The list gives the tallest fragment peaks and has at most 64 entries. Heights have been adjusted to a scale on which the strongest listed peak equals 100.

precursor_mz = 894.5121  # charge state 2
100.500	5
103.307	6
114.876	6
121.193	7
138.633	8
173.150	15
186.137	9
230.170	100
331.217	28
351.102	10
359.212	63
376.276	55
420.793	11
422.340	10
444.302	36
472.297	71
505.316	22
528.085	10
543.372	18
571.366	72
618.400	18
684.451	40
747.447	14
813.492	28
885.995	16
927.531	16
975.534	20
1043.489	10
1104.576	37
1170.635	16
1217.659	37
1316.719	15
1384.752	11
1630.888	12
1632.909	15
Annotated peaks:
376.276: y1
505.316: y2
618.400: y3
747.447: y4
975.534: y6
1104.576: y7
1217.659: y8
1316.719: y9
359.212: b1
472.297: b2
571.366: b3
684.451: b4
813.492: b5
927.531: b6
331.217: a1
444.302: a2
543.372: a3
885.995: p-NH3 2+
230.170: whole tag
Ranked matches:
  [TMT6plex]-EIVLENNELEK[TMT6plex]: 0.99
Neutral mass: 1787.010 Da
Residues whose order the peaks leave open: none

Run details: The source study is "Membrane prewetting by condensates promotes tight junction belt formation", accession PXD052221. The origin of the sample is Canis lupus familiaris. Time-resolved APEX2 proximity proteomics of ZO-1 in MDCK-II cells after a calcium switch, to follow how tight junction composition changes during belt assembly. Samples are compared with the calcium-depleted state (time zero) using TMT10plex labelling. The enzyme used for digestion was trypsin. What were the spectra measured on? Orbitrap Fusion Lumos.